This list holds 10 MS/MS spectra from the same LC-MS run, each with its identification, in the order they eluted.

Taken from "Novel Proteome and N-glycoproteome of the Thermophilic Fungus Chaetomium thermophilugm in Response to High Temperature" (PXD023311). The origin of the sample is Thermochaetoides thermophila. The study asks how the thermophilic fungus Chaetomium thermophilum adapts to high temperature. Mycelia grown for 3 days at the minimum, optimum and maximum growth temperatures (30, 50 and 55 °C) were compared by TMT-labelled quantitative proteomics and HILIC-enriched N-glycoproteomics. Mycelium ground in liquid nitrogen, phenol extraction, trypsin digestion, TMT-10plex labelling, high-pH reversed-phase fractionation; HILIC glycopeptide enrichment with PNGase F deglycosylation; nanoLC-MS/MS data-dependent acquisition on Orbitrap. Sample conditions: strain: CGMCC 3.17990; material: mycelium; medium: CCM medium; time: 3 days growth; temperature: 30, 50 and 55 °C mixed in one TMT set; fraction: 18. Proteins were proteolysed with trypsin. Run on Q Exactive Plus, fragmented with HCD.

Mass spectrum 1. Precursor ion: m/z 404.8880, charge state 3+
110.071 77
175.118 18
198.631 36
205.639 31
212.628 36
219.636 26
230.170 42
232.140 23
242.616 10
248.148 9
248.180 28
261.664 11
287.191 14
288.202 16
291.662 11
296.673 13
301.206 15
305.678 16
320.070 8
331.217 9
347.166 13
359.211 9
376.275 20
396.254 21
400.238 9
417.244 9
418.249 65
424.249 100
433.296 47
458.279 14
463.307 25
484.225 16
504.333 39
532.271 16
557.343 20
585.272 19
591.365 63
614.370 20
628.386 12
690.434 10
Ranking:
1. [TMT6plex]-AHGSVDEIR: 0.98
PTMs: a TMT 6/10/11-plex tag on the N-terminus; Protein's organism: Chaetomium thermophilum
Marked peaks: imm. H at 110.071, y(1)+ at 175.118, b(2)++ at 219.636, intact tag at 230.170, b(3)++ at 248.148, y(2)+ at 288.202, b(4)++ at 291.662, b(1)+ at 301.206, y(3)+ at 417.244, y(4)+ at 532.271
Probable co-eluting peptide: [TMT6plex]-TSPLTHDGR, charge 3, m/z 404.89; its peaks: y(2)+ at 232.140, y(3)+ at 347.166, b(2)+ at 418.249, y(4)+ at 484.225, y(5)+ at 585.272, b(4)+ at 628.386

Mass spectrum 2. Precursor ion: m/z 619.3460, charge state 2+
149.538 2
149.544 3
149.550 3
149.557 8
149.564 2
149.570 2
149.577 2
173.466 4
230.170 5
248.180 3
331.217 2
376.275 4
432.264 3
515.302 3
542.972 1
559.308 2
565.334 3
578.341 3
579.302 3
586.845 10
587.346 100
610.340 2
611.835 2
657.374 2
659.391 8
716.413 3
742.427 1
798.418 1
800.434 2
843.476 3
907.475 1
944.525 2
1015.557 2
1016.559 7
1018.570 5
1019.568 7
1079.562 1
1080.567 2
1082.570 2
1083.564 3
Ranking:
1. [TMT6plex]-TTM[Oxidation]PGEK[TMT6plex]: 0.90
PTMs: a TMT 6/10/11-plex tag on the N-terminus, oxidation on M3 and a TMT 6/10/11-plex tag on K7; Protein's organism: Chaetomium thermophilum
Marked peaks: intact tag at 230.170, b(1)+ at 331.217, y(1)+ at 376.275, b(2)+ at 432.264, b(3)-CH4SO+ at 515.302, b(3)+ at 579.302, precursor-CH4SO++ at 587.346, precursor-H2O++ at 610.340, y(4)+ at 659.391, y(5)-CH4SO+ at 742.427, b(6)-CH4SO+ at 798.418, y(6)-CH4SO+ at 843.476, y(6)+ at 907.475

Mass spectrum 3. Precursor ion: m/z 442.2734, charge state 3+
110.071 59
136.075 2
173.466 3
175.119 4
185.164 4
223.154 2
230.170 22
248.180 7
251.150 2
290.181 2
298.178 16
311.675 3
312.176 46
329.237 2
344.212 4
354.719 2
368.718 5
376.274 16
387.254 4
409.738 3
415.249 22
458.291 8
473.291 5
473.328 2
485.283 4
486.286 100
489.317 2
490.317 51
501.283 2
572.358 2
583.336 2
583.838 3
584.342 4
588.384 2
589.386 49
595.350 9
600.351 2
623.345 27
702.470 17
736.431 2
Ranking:
1. [TMT6plex]-NAAHLVNK[TMT6plex]: 0.99
PTMs: a TMT 6/10/11-plex tag on the N-terminus and a TMT 6/10/11-plex tag on K8; Protein's organism: Chaetomium thermophilum
Marked peaks: imm. H at 110.071, internal HL-CO at 223.154, intact tag at 230.170, internal HL at 251.150, b(4)++ at 312.176, b(1)+ at 344.212, b(5)++ at 368.718, y(1)+ at 376.274, a(2)+ at 387.254, b(6)-NH3++ at 409.738, b(2)+ at 415.249, a(3)+ at 458.291, y(2)-NH3+ at 473.291, b(3)+ at 486.286, y(2)+ at 490.317, y(3)-NH3+ at 572.358, y(3)+ at 589.386, a(4)+ at 595.350, b(4)+ at 623.345, y(4)+ at 702.470, b(5)+ at 736.431

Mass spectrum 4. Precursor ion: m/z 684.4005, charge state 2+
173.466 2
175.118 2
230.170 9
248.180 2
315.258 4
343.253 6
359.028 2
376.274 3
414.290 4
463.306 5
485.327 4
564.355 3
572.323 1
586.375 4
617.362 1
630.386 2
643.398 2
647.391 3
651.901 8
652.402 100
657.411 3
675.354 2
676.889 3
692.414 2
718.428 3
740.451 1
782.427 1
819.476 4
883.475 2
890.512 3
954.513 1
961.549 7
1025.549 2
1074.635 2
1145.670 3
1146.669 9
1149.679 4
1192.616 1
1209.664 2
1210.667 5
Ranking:
1. [TMT6plex]-LAATAM[Oxidation]TSK[TMT6plex]: 0.99
PTMs: a TMT 6/10/11-plex tag on the N-terminus, oxidation on M6 and a TMT 6/10/11-plex tag on K9; Protein's organism: Chaetomium thermophilum
Marked peaks: intact tag at 230.170, a(1)+ at 315.258, b(1)+ at 343.253, y(1)+ at 376.274, b(2)+ at 414.290, y(2)+ at 463.306, b(3)+ at 485.327, y(3)+ at 564.355, b(4)+ at 586.375, y(4)-CH4SO+ at 647.391, precursor-CH4SO++ at 652.402, b(5)+ at 657.411, y(5)-CH4SO+ at 718.428, b(6)-CH4SO+ at 740.451, y(5)+ at 782.427, y(6)-CH4SO+ at 819.476, y(6)+ at 883.475, y(7)-CH4SO+ at 890.512, y(7)+ at 954.513, y(8)-CH4SO+ at 961.549, y(8)+ at 1025.549

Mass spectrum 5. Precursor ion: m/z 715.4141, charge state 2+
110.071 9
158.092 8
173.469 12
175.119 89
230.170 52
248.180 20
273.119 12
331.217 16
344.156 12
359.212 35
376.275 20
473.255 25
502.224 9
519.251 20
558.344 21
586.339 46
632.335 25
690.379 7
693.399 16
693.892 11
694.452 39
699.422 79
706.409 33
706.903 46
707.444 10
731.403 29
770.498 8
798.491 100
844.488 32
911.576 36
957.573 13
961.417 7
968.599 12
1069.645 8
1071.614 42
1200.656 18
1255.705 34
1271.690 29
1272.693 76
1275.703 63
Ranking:
1. [TMT6plex]-ENLLVIGTADR: 0.99
PTMs: a TMT 6/10/11-plex tag on the N-terminus; Protein's organism: Chaetomium thermophilum
Marked peaks: y(1)-NH3+ at 158.092, y(1)+ at 175.119, intact tag at 230.170, y(2)-NH3+ at 273.119, a(1)+ at 331.217, y(3)-NH3+ at 344.156, b(1)+ at 359.212, b(2)+ at 473.255, y(5)-NH3+ at 502.224, y(5)+ at 519.251, a(3)+ at 558.344, b(3)+ at 586.339, y(6)+ at 632.335, b(4)+ at 699.422, precursor-H2O++ at 706.409, precursor-NH3++ at 706.903, y(7)+ at 731.403, a(5)+ at 770.498, b(5)+ at 798.491, y(8)+ at 844.488, b(6)+ at 911.576, y(9)+ at 957.573, b(7)+ at 968.599, b(8)+ at 1069.645, y(10)+ at 1071.614, b(10)+ at 1255.705

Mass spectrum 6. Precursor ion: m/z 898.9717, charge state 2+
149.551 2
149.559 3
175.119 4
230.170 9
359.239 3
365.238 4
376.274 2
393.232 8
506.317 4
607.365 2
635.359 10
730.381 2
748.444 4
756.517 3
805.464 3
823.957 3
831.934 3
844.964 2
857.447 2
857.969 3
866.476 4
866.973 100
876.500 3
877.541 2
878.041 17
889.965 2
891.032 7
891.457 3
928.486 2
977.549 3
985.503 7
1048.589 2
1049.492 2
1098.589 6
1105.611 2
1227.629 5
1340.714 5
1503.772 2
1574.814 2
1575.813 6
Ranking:
1. [TMT6plex]-YLELGATAGM[Oxidation]GEALR: 0.99
PTMs: a TMT 6/10/11-plex tag on the N-terminus and oxidation on M10; Protein's organism: Chaetomium thermophilum
Marked peaks: y(1)+ at 175.119, intact tag at 230.170, y(3)+ at 359.239, a(1)+ at 365.238, b(1)+ at 393.232, b(2)+ at 506.317, a(3)+ at 607.365, b(3)+ at 635.359, b(4)+ at 748.444, b(5)+ at 805.464, y(9)-CH4SO+ at 857.447, precursor-CH4SO++ at 866.973, b(6)+ at 876.500, precursor-H2O++ at 889.965, y(10)-CH4SO+ at 928.486, b(7)+ at 977.549, y(11)-CH4SO+ at 985.503, b(8)+ at 1048.589, y(12)-CH4SO+ at 1098.589, b(9)+ at 1105.611, y(13)-CH4SO+ at 1227.629, y(14)-CH4SO+ at 1340.714

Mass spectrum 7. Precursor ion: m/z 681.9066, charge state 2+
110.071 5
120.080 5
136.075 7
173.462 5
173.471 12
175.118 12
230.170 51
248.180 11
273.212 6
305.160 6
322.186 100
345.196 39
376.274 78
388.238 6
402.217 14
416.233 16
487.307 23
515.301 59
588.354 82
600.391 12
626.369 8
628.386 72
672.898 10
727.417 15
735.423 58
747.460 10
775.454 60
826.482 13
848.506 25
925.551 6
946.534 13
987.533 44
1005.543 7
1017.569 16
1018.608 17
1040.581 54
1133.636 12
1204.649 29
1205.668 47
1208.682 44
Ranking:
1. [TMT6plex]-DGLIFPDK[TMT6plex]: 0.99
PTMs: a TMT 6/10/11-plex tag on the N-terminus and a TMT 6/10/11-plex tag on K8; Protein's organism: Chaetomium thermophilum
Marked peaks: imm. F at 120.080, intact tag at 230.170, b(1)+ at 345.196, y(1)+ at 376.274, b(2)+ at 402.217, a(3)+ at 487.307, b(3)+ at 515.301, y(3)+ at 588.354, a(4)+ at 600.391, b(4)+ at 628.386, precursor-H2O++ at 672.898, y(4)+ at 735.423, a(5)+ at 747.460, b(5)+ at 775.454, y(5)+ at 848.506, b(7)+ at 987.533, y(7)+ at 1018.608

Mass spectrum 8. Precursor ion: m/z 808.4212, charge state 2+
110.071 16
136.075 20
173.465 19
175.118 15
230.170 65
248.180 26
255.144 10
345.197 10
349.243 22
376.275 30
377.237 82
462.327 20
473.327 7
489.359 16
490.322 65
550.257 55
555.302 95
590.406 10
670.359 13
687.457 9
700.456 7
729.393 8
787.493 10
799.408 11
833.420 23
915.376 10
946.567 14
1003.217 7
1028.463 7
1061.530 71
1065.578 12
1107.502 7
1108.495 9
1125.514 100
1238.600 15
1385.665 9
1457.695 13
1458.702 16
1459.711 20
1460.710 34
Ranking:
1. [TMT6plex]-FIPLSYDSSNSR selected as M+1: 0.90
PTMs: a TMT 6/10/11-plex tag on the N-terminus
Marked peaks: imm. Y at 136.075, y(1)+ at 175.118, intact tag at 230.170, a(1)+ at 349.243, b(1)+ at 377.237, a(2)+ at 462.327, b(2)+ at 490.322, y(5)+ at 550.257, b(4)+ at 700.456, b(5)+ at 787.493, precursor-NH3++ at 799.408, y(8)+ at 915.376, y(9)+ at 1028.463, b(7)+ at 1065.578, y(10)-H2O+ at 1107.502, y(10)-NH3+ at 1108.495, y(10)+ at 1125.514, y(11)+ at 1238.600

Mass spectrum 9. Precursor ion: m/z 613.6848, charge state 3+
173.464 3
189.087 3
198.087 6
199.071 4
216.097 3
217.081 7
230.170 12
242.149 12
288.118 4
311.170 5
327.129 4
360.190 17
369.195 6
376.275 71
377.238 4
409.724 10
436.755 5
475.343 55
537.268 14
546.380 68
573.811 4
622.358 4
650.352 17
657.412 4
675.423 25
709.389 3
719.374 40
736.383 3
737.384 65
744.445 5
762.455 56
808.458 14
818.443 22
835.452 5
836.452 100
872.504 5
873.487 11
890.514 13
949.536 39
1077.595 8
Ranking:
1. [TMT6plex]-FC[Carbamidomethyl]LSVLQSEAVK[TMT6plex]: 0.99
PTMs: a TMT 6/10/11-plex tag on the N-terminus, carbamidomethylation on C2 and a TMT 6/10/11-plex tag on K12; Protein's organism: Chaetomium thermophilum
Marked peaks: internal SE-CO at 189.087, internal QS-H2O at 198.087, internal SE-H2O at 199.071, internal QS at 216.097, internal SE at 217.081, intact tag at 230.170, internal LQ at 242.149, internal SEA at 288.118, y(1)+ at 376.275, b(1)+ at 377.238, y(6)-H2O++ at 436.755, y(2)+ at 475.343, b(2)+ at 537.268, y(3)+ at 546.380, a(3)+ at 622.358, b(3)+ at 650.352, y(4)-H2O+ at 657.412, y(4)+ at 675.423, a(4)+ at 709.389, b(4)-H2O+ at 719.374, b(4)+ at 737.384, y(5)-H2O+ at 744.445, y(5)+ at 762.455, a(5)+ at 808.458, b(5)-H2O+ at 818.443, b(5)+ at 836.452, y(6)-H2O+ at 872.504, y(6)-NH3+ at 873.487, y(6)+ at 890.514, b(6)+ at 949.536, b(7)+ at 1077.595

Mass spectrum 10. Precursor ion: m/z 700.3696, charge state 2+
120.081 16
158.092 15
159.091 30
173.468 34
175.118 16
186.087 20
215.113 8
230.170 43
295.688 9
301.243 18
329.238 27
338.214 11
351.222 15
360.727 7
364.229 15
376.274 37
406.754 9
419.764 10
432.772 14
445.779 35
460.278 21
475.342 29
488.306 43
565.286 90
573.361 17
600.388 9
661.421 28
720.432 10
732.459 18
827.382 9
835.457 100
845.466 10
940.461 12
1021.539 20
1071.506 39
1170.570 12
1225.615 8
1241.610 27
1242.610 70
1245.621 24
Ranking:
1. [TMT6plex]-VMLFDWFGR: 0.99
PTMs: a TMT 6/10/11-plex tag on the N-terminus; Protein's organism: Chaetomium thermophilum
Marked peaks: imm. F at 120.081, y(1)-NH3+ at 158.092, imm. W at 159.091, y(1)+ at 175.118, y(2)-NH3+ at 215.113, intact tag at 230.170, a(1)+ at 301.243, b(1)+ at 329.238, b(2)+ at 460.278, y(4)+ at 565.286, b(3)+ at 573.361, b(4)+ at 720.432, y(6)+ at 827.382, b(5)+ at 835.457, y(7)+ at 940.461, b(6)+ at 1021.539, y(8)+ at 1071.506, b(8)+ at 1225.615